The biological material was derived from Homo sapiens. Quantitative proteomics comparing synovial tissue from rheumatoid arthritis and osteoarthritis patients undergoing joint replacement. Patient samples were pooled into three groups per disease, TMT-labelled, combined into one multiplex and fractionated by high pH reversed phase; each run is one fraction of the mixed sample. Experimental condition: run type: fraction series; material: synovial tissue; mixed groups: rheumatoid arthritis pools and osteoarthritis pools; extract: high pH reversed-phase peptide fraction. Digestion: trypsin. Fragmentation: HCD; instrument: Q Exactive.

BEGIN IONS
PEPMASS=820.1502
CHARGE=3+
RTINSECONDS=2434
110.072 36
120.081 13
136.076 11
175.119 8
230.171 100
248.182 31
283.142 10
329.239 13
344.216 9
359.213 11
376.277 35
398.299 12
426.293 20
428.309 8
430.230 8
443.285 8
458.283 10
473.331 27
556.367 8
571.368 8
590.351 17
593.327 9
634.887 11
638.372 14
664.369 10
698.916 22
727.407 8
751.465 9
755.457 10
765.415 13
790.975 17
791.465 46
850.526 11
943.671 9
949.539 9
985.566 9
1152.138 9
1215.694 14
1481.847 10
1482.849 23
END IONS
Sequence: (tmt)-GDVK(tmt)PLAEQIAITAGC(cam)K(tmt) 99%
Modifications: a TMT 6/10/11-plex tag on the N-terminus, a TMT 6/10/11-plex tag on K4, carbamidomethylation on C16 and a TMT 6/10/11-plex tag on K17
Molecular formula: C100[13C]12H191N24[15N]3O31S
Calculated monoisotopic mass: 2457.4234 Da
Matched intensity: 35%
Cleavages seen: 8 of 16
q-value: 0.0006
Protein match: Liver carboxylesterase 1 (CES1, P23141)
Position in protein: 259-275
Species: Homo sapiens
Peak assignments: 376.277 y1; 593.327 y3; 664.369 y4; 765.415 y5; 949.539 y7; 634.887 b8++; 698.916 b9++; 755.457 b10++; 790.975 b11++; 230.171 intact tag